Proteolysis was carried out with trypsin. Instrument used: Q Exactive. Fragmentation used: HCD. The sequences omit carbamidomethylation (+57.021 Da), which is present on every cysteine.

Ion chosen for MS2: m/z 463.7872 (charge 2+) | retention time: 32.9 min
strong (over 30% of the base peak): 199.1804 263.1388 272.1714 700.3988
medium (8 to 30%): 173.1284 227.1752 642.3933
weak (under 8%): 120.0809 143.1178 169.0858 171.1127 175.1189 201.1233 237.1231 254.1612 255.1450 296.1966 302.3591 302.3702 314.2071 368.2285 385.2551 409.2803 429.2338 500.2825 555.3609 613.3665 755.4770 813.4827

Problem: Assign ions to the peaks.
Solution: {"y1": 175.1189, "y2": 272.1714, "y4": 500.2825, "y5": 613.3665, "y6": 700.3988, "y7": 813.4827, "b2": 227.1752, "b3": 314.2071, "y2-18": 254.1612, "y2-17": 255.1450, "b3-18": 296.1966, "b4-18": 409.2803, "a2": 199.1804, "internal-IS-28": 173.1284, "internal-IS": 201.1233, "internal-SLLD": 429.2338}

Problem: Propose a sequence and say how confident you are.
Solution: IISLLDPR 0.99

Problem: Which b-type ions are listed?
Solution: b2 and b3.

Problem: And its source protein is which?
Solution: Uncharacterized protein (I8Y58_001573, A0AAN5KR27), residues 89 to 96; number of other genes with the same peptide: 4.

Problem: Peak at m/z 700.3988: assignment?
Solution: The peak at m/z 700.3988 is y6: the last 6 residues (SLLDPR), charge 1+.